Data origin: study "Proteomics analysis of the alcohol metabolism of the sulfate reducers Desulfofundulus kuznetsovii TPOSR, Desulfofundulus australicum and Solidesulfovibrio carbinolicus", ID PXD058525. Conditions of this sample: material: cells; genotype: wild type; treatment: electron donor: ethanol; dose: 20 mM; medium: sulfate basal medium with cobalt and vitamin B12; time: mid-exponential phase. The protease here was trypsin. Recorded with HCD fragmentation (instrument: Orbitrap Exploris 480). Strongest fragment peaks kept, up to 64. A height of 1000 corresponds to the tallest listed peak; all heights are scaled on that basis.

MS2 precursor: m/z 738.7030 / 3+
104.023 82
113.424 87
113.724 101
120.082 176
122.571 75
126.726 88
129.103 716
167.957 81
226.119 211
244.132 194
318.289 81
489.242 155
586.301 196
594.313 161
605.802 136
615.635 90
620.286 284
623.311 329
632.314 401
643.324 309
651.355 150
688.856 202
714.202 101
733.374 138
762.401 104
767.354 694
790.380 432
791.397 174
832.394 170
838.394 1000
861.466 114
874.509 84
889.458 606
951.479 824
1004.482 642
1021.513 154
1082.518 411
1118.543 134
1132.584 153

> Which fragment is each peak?
y4+ 489.242; y5+ +M 620.286; y6+ +F 767.354; y7+ +A 838.394; y8+ +L 951.479; y9+ +M 1082.518; y10++ +K 605.802; b5+ 586.301; b6+ +G 643.324; b7+ +F 790.380; b8+ +V 889.458; b9+ +D 1004.482; b10+ +K 1132.584; b11++ +M 632.314; b12++ +L 688.856; b11-H2O++ 623.311; a8+ 861.466; int(DK) 244.132; F immonium 120.082

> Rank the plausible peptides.
RNDSLGFVDKMLAFMEQGR
Confidence in the match: very strong
Could also be: none found

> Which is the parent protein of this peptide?
dTDP-4-dehydrorhamnose reductase (C3Y92_20460, A0A4P6HRZ5, Solidesulfovibrio carbinolicus), residues 155 to 173.